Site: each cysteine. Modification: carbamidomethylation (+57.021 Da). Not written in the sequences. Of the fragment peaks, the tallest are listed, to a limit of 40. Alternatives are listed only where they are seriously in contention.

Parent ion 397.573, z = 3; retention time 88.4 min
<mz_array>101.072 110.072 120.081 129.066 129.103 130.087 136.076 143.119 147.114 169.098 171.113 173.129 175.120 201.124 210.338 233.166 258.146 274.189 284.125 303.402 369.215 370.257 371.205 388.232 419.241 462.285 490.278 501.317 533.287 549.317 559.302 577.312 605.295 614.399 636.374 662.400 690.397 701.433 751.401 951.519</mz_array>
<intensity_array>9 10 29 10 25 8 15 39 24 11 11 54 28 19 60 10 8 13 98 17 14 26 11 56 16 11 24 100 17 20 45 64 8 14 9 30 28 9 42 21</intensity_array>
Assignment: RVYASILNVR
How sure: near certain
Mods: none | Formula: C53H91N17O14 | Monoisotopic mass: 1189.6931 Da | Cleavages seen: 7 of 9 | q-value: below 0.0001 | Measured neutral mass: 1189.697 Da | Residues the ladder does not order: R1-Y3
Fragment assignments: 175.120 = y1 | 274.189 = y2 | 388.232 = y3 | 501.317 = y4 | 614.399 = y5 | 701.433 = y6 | 419.241 = b3 | 490.278 = b4 | 577.312 = b5 | 690.397 = b6 | 371.205 = y3-NH3 | 559.302 = b5-H2O | 462.285 = a4 | 549.317 = a5 | 662.400 = a6 | 136.076 = imm Y

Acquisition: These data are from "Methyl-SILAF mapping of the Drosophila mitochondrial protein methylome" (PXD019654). The sample was taken from Drosophila melanogaster. The study maps mitochondrial protein methylation in Drosophila larvae using stable isotope labelling of amino acids in flies (methyl-SILAF) on holidic food. These runs appear to test whether folate species contribute methyl groups to proteins: larvae were fed heavy-labelled serine and total lysates were compared with a background run. The digest was prepared with trypsin. Fragmentation = HCD.